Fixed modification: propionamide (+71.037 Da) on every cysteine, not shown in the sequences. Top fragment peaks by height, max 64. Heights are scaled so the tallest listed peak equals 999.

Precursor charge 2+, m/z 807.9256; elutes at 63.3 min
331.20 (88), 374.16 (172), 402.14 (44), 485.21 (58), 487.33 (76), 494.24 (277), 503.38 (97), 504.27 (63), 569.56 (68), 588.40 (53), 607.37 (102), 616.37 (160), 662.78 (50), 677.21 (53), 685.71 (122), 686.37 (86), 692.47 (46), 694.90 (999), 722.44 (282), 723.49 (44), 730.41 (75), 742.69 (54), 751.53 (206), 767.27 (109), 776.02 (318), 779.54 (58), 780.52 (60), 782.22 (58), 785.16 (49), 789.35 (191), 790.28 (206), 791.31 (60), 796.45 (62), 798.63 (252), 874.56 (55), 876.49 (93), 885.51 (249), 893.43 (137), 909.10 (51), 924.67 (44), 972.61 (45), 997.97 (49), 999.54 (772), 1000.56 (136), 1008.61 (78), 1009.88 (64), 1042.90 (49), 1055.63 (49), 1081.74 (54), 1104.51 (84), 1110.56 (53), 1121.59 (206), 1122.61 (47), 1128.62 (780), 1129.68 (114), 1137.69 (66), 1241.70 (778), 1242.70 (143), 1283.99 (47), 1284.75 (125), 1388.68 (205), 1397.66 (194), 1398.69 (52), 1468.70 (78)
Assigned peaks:
| m/z | ion |
|---|---|
| 694.90 | y11^2 |
| 1128.62 | y9 |
| 1241.70 | y10 |
| 999.54 | y8 |
| 722.44 | y6 |
| 494.24 | y4 |
| 885.51 | y7 |
| 1121.59 | b9 |
| 751.53 | y12^2 |
| 1388.68 | y11 |
| 1397.66 | b11 |
| 374.16 | b3 |
| 616.37 | b5 |
| 1242.70 | y10 isotope |
| 893.43 | b7 |
| 1000.56 | y8 isotope |
| 1284.75 | b10 |
| 1129.68 | y9 isotope |
| 607.37 | y5 |
| 876.49 | b7-NH3 |
| 331.20 | y3 |
| 1104.51 | b9-NH3 |
| 1008.61 | b8 |
| 1468.70 | b12 |
| 487.33 | b4 |
| 730.41 | b6 |
| 588.40 | a5 |
| 1110.56 | y9-H2O |
| 1398.69 | b11 isotope |
| 1122.61 | b9 isotope |
| 723.49 | y6 isotope |
Best candidate: ILM(+15.99)LENYDIYIAK
Confidence: high, 99%
Mods: oxidation on M3
Molecular formula: C75H119N15O22S
Monoisotopic mass: 1613.8375 Da
Bond coverage: 12 of 12
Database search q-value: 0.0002
Observed mass: 1613.837 Da

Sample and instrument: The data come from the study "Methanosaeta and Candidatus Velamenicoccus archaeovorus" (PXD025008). Recorded for this sample: run type: fraction series; organism: Methanosaeta and Candidatus Velamenicoccus archaeovorus (enrichment culture); material: cells; medium: methanogenic medium with limonene as carbon source; extract: 10 000 S pellet (10kS cells); fraction: gel slice 04. The protein sample was treated with trypsin for digestion. Spectra were acquired by CID fragmentation; the instrument was LTQ Orbitrap Velos. Fragment m/z values are accurate only to about 0.5.